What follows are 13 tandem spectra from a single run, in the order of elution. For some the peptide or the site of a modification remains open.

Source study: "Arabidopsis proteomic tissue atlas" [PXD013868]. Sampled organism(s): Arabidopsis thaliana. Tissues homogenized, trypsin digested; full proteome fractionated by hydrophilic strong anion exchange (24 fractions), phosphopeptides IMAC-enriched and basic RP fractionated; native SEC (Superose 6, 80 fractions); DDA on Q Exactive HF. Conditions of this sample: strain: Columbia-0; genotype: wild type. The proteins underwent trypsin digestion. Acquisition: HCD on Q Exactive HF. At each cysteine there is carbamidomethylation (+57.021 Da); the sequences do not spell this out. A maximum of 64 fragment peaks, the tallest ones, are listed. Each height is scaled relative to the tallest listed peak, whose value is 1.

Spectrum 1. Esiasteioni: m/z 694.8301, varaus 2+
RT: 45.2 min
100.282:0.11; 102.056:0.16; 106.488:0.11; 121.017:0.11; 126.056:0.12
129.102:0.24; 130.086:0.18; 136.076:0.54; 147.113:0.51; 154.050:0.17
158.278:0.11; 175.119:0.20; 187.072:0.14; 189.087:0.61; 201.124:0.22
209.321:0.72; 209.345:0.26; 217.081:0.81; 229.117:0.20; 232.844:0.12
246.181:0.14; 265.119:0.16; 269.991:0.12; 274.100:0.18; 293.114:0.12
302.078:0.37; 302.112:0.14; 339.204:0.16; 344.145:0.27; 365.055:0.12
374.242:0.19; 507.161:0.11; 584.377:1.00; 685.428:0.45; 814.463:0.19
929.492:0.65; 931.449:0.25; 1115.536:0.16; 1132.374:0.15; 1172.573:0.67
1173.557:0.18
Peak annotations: 147.113 -> y(1) +K, 246.181 -> y(2) +V, 374.242 -> y(3) +Q, 584.377 -> y(5) +PL, 685.428 -> y(6) +T, 814.463 -> y(7) +E, 929.492 -> y(8) +D, 1115.536 -> y(10) +GE, 1172.573 -> y(11) +G, 217.081 -> b(2) +SE, 274.100 -> b(3) +G, 129.102 -> y(1)-H2O, 130.086 -> y(1)-NH3, 189.087 -> a(2), 187.072 -> internal EG, 339.204 -> internal PLQ, 102.056 -> imm(E)
Match: SEGGEDETPLQVK
Estimated confidence: 99%

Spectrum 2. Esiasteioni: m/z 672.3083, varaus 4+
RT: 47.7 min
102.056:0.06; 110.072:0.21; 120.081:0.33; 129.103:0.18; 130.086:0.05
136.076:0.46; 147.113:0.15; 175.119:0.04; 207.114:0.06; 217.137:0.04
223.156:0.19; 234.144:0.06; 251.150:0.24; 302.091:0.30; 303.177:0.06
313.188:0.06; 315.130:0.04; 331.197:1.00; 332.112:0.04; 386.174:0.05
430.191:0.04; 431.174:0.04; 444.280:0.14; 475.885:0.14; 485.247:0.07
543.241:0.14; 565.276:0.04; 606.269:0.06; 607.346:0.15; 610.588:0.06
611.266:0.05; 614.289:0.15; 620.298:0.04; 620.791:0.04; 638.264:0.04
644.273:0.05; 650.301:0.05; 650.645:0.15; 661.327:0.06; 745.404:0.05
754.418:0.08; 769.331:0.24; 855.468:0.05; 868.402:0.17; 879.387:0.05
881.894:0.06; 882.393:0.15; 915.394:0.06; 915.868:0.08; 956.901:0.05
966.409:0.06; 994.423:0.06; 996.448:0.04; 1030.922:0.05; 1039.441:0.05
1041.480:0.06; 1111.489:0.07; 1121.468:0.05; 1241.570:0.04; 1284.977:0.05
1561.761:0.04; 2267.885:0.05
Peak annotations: 147.113 -> y(1) +K, 234.144 -> y(2) +S, 331.197 -> y(3) +P, 444.280 -> y(4) +I, 607.346 -> y(5) +Y, 754.418 -> y(6) +F, 855.468 -> y(7) +T, 386.174 -> b(4), 485.247 -> b(5) +V, 614.289 -> b(6) +E, 620.298 -> b(12) 2+, 475.885 -> b(14) 3+ +AD, 543.241 -> b(16) 3+ +SD, 915.394 -> b(18) 2+ +SD, 610.588 -> b(18) 3+, 644.273 -> b(19) 3+ +T, 1039.441 -> b(20) 2+ +F, 129.103 -> y(1)-H2O, 130.086 -> y(1)-NH3, 313.188 -> y(3)-H2O, 1241.570 -> y(11)-H2O, 956.901 -> b(19)-H2O 2+, 1030.922 -> b(20)-NH3 2+, 102.056 -> imm(E), 110.072 -> imm(H), 120.081 -> imm(F), 136.076 -> imm(Y)
Match: RGGDVESGKSEHADSDSDTFYIPSK picked at isotope +2
Estimated confidence: 99%

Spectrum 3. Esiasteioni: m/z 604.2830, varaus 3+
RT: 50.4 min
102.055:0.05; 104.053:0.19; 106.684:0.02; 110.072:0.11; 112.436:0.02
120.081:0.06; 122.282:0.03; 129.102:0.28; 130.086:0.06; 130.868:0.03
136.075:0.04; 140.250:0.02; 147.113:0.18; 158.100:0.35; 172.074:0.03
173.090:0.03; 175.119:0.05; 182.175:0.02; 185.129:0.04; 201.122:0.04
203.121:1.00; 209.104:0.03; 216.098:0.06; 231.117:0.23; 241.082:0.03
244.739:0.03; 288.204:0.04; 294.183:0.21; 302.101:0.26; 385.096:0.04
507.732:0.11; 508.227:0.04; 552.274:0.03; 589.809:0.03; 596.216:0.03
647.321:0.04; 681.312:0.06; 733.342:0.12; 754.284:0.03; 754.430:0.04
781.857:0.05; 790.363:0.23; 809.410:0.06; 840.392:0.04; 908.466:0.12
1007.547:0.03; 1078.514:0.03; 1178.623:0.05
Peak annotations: 147.113 -> y(1) +K, 294.183 -> y(2) +F, 552.274 -> y(4) +EE, 681.312 -> y(5) +E, 809.410 -> y(6) +K, 908.466 -> y(7) +V, 1007.547 -> y(8) +V, 1178.623 -> y(10) +GN, 589.809 -> y(10) 2+, 647.321 -> y(11) 2+ +D, 733.342 -> y(13) 2+ +GD, 790.363 -> y(14) 2+ +N, 231.117 -> b(2) +MV, 129.102 -> y(1)-H2O, 130.086 -> y(1)-NH3, 781.857 -> y(14)-NH3 2+, 203.121 -> a(2), 172.074 -> internal NG, 102.055 -> imm(E), 104.053 -> imm(M), 120.081 -> imm(F)
Match: MVNGDDGNVVKEEEFK picked at isotope +1
Estimated confidence: 98%

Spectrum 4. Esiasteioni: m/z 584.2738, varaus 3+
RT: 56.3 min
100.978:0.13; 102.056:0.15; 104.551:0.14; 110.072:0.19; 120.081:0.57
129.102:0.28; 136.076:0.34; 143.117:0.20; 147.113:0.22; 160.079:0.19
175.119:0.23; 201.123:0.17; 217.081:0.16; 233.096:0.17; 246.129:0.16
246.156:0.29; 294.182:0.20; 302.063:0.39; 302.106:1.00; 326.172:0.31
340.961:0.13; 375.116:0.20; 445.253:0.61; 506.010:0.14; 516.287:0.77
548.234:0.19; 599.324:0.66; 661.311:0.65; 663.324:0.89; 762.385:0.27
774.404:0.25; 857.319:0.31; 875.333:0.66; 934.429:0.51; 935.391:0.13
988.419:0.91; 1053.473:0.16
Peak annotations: 175.119 -> y(1) +R, 246.156 -> y(2) +A, 445.253 -> y(4) +AQ, 516.287 -> y(5) +A, 663.324 -> y(6) +M[Oxidation], 762.385 -> y(7) +V, 875.333 -> b(7), 988.419 -> b(8) +L, 599.324 -> y(6)-CH4SO, 857.319 -> b(7)-H2O, 102.056 -> a(1)
Match: EREDEESLVM[Oxidation]AAQAR picked at isotope +1
Estimated confidence: 99%

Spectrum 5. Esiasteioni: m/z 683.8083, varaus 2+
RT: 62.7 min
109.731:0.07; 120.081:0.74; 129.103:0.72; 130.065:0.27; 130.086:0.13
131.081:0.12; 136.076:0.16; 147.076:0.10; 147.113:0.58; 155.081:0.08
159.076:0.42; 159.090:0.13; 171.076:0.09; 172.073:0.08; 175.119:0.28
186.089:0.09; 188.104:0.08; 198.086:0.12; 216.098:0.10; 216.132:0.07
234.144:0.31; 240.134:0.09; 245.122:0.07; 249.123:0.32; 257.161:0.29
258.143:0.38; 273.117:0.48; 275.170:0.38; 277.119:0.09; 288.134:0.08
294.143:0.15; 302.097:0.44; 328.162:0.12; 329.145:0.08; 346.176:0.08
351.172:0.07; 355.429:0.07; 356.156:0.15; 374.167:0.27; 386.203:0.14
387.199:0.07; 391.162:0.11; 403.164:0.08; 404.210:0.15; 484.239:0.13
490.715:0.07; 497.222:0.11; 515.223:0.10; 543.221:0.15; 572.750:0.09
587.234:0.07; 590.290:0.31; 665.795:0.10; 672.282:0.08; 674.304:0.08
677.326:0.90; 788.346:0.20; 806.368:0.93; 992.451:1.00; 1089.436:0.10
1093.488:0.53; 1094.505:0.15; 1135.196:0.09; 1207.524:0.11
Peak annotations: 147.113 -> y(1) +K, 275.170 -> y(2) +Q, 404.210 -> y(3) +E, 590.290 -> y(4) +W, 677.326 -> y(5) +S, 806.368 -> y(6) +E, 992.451 -> y(7) +W, 1093.488 -> y(8) +T, 1207.524 -> y(9) +N, 159.076 -> b(2) +TG, 273.117 -> b(3) +N, 374.167 -> b(4) +T, 129.103 -> y(1)-H2O, 130.086 -> y(1)-NH3, 257.161 -> y(2)-H2O, 258.143 -> y(2)-NH3, 386.203 -> y(3)-H2O, 788.346 -> y(6)-H2O, 356.156 -> b(4)-H2O, 543.221 -> b(5)-NH3, 131.081 -> a(2), 245.122 -> a(3), 674.304 -> prec-H2O 2+, 172.073 -> internal GN, 188.104 -> internal NT-CO, 198.086 -> internal NT-H2O, 216.098 -> internal NT, 288.134 -> internal TW, 159.090 -> imm(W)
Match: TGNTWESWEQK picked at isotope +1
Estimated confidence: 99%

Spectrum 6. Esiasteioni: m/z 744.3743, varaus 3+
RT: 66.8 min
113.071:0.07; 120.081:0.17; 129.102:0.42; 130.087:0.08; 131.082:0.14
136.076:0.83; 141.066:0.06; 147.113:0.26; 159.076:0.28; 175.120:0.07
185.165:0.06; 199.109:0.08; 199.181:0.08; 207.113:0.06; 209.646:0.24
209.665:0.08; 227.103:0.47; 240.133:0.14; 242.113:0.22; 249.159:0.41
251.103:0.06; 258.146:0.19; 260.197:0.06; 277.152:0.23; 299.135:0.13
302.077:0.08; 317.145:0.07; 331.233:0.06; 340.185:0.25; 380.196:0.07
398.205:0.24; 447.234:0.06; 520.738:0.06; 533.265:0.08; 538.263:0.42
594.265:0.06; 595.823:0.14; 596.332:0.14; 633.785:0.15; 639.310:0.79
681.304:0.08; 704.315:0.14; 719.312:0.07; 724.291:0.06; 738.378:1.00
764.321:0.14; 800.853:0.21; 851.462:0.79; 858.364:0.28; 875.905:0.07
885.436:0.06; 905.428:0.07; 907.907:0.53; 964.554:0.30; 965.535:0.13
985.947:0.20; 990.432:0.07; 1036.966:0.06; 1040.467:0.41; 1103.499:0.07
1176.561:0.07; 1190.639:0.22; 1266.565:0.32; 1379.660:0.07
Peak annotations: 147.113 -> y(1) +K, 538.263 -> y(5), 639.310 -> y(6) +T, 738.378 -> y(7) +V, 851.462 -> y(8) +I, 964.554 -> y(9) +I, 1190.639 -> y(11) +PE, 595.823 -> y(11) 2+, 277.152 -> b(2) +YI, 1040.467 -> b(8), 520.738 -> b(8) 2+, 1266.565 -> b(10) +PE, 633.785 -> b(10) 2+, 1379.660 -> b(11) +I, 129.102 -> y(1)-H2O, 130.087 -> y(1)-NH3, 249.159 -> a(2), 131.082 -> internal TG-CO, 141.066 -> internal TG-H2O, 159.076 -> internal TG, 199.109 -> internal PE-CO, 227.103 -> internal PE, 240.133 -> internal KE-H2O, 258.146 -> internal KE, 340.185 -> internal PEI, 136.076 -> imm(Y)
Match: YIKENYNDPEIIVTGNGYK picked at isotope +1
Estimated confidence: 90%

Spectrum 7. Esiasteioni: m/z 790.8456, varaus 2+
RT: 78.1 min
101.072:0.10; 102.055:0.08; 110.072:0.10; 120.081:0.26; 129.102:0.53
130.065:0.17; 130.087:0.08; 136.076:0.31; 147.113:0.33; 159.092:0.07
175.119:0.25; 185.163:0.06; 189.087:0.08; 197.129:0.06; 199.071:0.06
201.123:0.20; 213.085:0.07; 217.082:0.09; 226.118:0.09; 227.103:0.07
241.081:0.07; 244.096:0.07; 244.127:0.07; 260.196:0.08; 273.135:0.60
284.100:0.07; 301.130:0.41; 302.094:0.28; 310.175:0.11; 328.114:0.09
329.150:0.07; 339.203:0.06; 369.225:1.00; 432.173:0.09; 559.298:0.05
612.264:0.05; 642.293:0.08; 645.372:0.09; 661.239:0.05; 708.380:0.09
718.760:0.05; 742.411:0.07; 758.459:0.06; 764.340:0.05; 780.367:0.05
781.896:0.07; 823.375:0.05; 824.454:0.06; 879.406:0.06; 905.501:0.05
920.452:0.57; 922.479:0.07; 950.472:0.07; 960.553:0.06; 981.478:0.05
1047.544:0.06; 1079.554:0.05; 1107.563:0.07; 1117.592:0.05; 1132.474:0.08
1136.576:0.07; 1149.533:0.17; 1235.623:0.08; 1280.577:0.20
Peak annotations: 147.113 -> y(1) +K, 310.175 -> y(2) +Y, 708.380 -> y(6), 920.452 -> y(8) +PN[Deamidated], 1149.533 -> y(10) +ND, 1280.577 -> y(11) +M, 301.130 -> b(2) +NW, 432.173 -> b(3) +M, 661.239 -> b(5) +ND, 129.102 -> y(1)-H2O, 130.087 -> y(1)-NH3, 284.100 -> b(2)-NH3, 273.135 -> a(2), 328.114 -> internal DPN[Deamidated], 136.076 -> imm(Y), 159.092 -> imm(W)
Match: NWMNDPN[Deamidated]GPMIYK
Estimated confidence: 98%

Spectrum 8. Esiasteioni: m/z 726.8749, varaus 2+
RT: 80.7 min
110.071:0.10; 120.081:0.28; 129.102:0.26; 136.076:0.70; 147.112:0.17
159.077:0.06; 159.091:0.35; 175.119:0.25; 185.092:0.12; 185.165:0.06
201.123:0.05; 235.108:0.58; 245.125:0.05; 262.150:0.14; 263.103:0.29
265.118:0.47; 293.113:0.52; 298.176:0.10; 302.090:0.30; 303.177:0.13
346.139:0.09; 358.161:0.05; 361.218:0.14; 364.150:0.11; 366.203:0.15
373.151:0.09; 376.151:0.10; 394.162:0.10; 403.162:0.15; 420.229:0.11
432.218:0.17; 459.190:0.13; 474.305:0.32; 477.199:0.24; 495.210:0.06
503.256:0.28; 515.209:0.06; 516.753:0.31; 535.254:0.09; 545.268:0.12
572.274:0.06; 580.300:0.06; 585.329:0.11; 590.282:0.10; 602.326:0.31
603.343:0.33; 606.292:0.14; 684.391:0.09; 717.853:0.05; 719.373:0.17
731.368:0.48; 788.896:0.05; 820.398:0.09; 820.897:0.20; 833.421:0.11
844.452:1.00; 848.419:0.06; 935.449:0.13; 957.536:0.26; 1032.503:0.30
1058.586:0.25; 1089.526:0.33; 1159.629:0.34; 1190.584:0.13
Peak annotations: 175.119 -> y(1) +R, 303.177 -> y(3) +AG, 432.218 -> y(4) +E, 503.256 -> y(5) +A, 602.326 -> y(6) +V, 731.368 -> y(7) +E, 844.452 -> y(8) +L, 957.536 -> y(9) +I, 1058.586 -> y(10) +T, 1159.629 -> y(11) +T, 293.113 -> b(2) +YE, 394.162 -> b(3) +T, 495.210 -> b(4) +T, 376.151 -> b(3)-H2O, 477.199 -> b(4)-H2O, 590.282 -> b(5)-H2O, 265.118 -> a(2), 717.853 -> prec-NH3 2+, 136.076 -> imm(Y)
Match: YETTILEVAEAGR picked at isotope +1
Estimated confidence: 99%

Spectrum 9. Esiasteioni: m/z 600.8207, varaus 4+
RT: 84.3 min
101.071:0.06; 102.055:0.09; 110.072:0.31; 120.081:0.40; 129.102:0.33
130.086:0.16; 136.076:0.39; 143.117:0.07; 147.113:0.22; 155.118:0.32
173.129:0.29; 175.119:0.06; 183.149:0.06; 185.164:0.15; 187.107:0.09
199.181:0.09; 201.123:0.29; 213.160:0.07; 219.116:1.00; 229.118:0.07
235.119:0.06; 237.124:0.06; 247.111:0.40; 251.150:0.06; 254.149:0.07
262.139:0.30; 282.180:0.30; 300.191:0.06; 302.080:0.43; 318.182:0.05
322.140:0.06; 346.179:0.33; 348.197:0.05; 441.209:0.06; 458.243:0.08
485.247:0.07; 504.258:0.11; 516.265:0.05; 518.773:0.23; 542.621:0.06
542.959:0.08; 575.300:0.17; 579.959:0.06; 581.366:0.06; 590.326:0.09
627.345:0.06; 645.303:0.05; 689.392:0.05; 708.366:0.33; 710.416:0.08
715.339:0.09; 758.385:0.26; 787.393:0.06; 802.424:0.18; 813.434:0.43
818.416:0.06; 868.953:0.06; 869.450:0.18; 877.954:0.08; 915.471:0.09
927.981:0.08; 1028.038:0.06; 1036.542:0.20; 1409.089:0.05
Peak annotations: 147.113 -> y(1) +K, 262.139 -> y(2) +D, 575.300 -> y(5) +ALE, 802.424 -> y(7) +NL, 1036.542 -> y(9) +PH, 518.773 -> y(9) 2+, 708.366 -> y(12) 2+ +HLE, 813.434 -> y(14) 2+ +PI, 542.621 -> y(14) 3+, 877.954 -> y(15) 2+ +E, 247.111 -> b(2) +M[Oxidation]V, 346.179 -> b(3) +V, 129.102 -> y(1)-H2O, 130.086 -> y(1)-NH3, 868.953 -> y(15)-H2O 2+, 869.450 -> y(15)-NH3 2+, 282.180 -> b(3)-CH4SO, 581.366 -> b(6)-CH4SO, 627.345 -> b(6)-H2O, 219.116 -> a(2), 318.182 -> a(3), 173.129 -> internal SL-CO, 185.164 -> internal LV-CO, 187.107 -> internal VS, 201.123 -> internal SL, 213.160 -> internal LV, 229.118 -> internal VE, 235.119 -> internal PH, 251.150 -> internal IH, 300.191 -> internal VSL, 590.326 -> internal PIHLE, 102.055 -> imm(E), 110.072 -> imm(H), 542.959 -> y(14) 3+ isotope
Match: M[Oxidation]VVSLVEPIHLEPHNLALEDK picked at isotope +1
Estimated confidence: 99%

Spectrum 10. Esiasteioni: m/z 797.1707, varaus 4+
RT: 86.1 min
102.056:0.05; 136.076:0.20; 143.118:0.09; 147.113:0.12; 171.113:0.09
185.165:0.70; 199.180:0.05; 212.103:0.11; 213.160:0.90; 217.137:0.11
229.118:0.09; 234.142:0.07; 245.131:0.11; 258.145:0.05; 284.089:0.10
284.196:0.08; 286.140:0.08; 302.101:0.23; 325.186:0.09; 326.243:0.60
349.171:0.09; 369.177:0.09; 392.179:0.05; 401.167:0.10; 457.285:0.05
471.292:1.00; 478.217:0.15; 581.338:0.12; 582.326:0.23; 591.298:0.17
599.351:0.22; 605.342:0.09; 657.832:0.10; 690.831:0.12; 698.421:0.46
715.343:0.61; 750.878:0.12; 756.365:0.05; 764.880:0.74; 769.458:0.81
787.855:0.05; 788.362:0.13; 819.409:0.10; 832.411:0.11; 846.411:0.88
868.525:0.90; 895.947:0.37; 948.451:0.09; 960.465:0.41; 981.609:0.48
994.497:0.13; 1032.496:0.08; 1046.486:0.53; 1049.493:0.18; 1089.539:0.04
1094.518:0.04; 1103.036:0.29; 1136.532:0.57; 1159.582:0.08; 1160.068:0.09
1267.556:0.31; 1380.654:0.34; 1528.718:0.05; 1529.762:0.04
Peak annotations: 147.113 -> y(1) +K, 471.292 -> y(4) +PNI, 599.351 -> y(5) +Q, 698.421 -> y(6) +V, 769.458 -> y(7) +A, 868.525 -> y(8) +V, 981.609 -> y(9) +I, 657.832 -> b(13) 2+, 715.343 -> b(14) 2+ +D, 764.880 -> b(15) 2+ +V, 846.411 -> b(16) 2+ +Y, 895.947 -> b(17) 2+ +V, 960.465 -> b(18) 2+ +E, 1046.486 -> b(20) 2+ +N[Deamidated]G, 1103.036 -> b(21) 2+ +I, 1159.582 -> b(22) 2+ +I, 582.326 -> y(5)-NH3, 756.365 -> b(15)-NH3 2+, 1094.518 -> b(21)-NH3 2+, 143.118 -> internal GI-CO, 171.113 -> internal GI, 185.165 -> internal IV-CO, 212.103 -> internal PN, 213.160 -> internal IV, 229.118 -> internal VE, 258.145 -> internal GTV, 284.089 -> internal EN[Deamidated]G-H2O, 284.196 -> internal GII, 286.140 -> internal ADV, 302.101 -> internal EN[Deamidated]G, 325.186 -> internal VQP, 326.243 -> internal IIV, 392.179 -> internal YVE, 401.167 -> internal VEN[Deamidated]G, 102.056 -> imm(E), 136.076 -> imm(Y)
Match: GGTVVNAHHQELADVYVEN[Deamidated]GIIVAVQPNIK
Estimated confidence: 85%

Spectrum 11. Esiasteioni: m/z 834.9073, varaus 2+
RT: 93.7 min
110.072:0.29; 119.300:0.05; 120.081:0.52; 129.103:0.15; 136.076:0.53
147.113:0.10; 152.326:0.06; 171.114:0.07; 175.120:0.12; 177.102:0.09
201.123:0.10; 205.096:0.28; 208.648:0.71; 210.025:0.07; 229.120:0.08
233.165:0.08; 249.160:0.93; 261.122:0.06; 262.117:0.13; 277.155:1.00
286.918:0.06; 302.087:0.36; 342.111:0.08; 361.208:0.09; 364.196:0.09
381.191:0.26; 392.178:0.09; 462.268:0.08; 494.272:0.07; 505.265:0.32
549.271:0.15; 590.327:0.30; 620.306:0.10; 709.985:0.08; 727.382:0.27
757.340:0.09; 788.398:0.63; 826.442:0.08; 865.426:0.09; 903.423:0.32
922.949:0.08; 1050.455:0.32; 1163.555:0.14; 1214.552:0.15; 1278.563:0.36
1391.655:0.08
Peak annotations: 147.113 -> y(1) +K, 361.208 -> y(3) +VD, 549.271 -> y(5) +GM, 620.306 -> y(6) +A, 788.398 -> y(8) +PA, 903.423 -> y(9) +D, 1050.455 -> y(10) +M[Oxidation], 1278.563 -> y(12) +DL, 1391.655 -> y(13) +I, 277.155 -> b(2) +YL, 505.265 -> b(4) +ID, 129.103 -> y(1)-H2O, 249.160 -> a(2), 201.123 -> internal ID-CO, 229.120 -> internal ID, 136.076 -> imm(Y)
Match: YLIDLM[Oxidation]DPAAGMVDK picked at isotope +1
Estimated confidence: 99%

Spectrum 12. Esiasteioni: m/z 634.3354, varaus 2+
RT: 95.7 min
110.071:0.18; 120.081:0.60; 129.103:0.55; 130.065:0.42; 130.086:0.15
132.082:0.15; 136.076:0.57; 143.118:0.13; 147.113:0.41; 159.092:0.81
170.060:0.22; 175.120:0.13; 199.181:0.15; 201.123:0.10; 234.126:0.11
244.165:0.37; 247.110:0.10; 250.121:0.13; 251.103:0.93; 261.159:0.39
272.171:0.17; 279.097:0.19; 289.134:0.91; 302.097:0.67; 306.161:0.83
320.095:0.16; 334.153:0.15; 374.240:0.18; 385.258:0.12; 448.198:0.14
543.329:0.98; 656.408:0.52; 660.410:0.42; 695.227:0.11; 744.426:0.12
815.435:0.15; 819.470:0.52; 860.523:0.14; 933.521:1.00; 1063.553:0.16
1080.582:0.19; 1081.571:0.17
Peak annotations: 175.120 -> y(1) +R, 272.171 -> y(2) +P, 385.258 -> y(3) +L, 543.329 -> y(5) +SA, 656.408 -> y(6) +I, 819.470 -> y(7) +Y, 933.521 -> y(8) +N, 1080.582 -> y(9) +F, 334.153 -> b(2) +WF, 448.198 -> b(3) +N, 1063.553 -> y(9)-NH3, 306.161 -> a(2), 201.123 -> internal IS, 120.081 -> imm(F), 136.076 -> imm(Y), 159.092 -> imm(W)
Match: WFNYISALPR picked at isotope +1
Estimated confidence: 99%

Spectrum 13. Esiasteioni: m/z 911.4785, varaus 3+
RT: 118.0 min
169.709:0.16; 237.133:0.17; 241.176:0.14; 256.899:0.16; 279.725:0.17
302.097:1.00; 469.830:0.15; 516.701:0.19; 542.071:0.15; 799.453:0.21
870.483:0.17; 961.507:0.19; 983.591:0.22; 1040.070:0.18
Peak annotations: 799.453 -> y(7), 870.483 -> y(8) +A, 983.591 -> y(9) +L, 237.133 -> b(2) +VH
Match: VHAAQKDDDM[Oxidation]PPIEAILAPLEAELK picked at isotope +2
Estimated confidence: 60%